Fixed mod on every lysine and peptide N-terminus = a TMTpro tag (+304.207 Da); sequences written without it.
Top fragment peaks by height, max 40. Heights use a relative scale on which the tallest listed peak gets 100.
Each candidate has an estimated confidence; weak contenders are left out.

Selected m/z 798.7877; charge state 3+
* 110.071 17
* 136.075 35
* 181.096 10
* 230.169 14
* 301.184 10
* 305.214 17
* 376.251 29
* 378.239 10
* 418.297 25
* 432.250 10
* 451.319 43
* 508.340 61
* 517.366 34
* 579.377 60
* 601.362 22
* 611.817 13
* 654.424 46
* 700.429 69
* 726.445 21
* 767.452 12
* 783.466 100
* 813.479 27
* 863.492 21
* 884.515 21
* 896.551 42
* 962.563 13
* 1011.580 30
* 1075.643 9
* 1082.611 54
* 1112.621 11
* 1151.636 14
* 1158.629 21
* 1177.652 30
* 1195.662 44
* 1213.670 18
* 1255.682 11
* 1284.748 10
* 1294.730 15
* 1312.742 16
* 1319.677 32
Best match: IVHELN[+0.9840]TTVPTASFAGK
ID confidence: 0.99
Also possible: nothing close
Calculated monoisotopic mass: 2393.3452 Da | Precursor mass error: -1.6 ppm | Intensity explained: 65% | Cleavages seen: 15 of 16 | From protein: Protein MIX23 (Mix23, Q8R3Q6) | Protein positions: 30-46
Peak identities:
Imm-H: 110.071
intact tag: 305.214
b1: 418.297
y1: 451.319
y2: 508.340
b2: 517.366
y3: 579.377
b3: 654.424
y4: 726.445
b4: 783.466
y5: 813.479
y6: 884.515
b5: 896.551
b6: 1011.580
y8: 1082.611
b7: 1112.621
b8-H2O: 1195.662
b8: 1213.670
a9: 1284.748
b9-H2O: 1294.730
b9: 1312.742

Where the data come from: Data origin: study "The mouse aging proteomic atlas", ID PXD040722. Sample organism: Mus musculus. The sample: strain: C57BL/6J; genotype: wild type; mixed in run: ages 6, 15, 24 and 30 months. Enzyme: trypsin. Measurements were performed with Orbitrap Fusion Lumos as the instrument.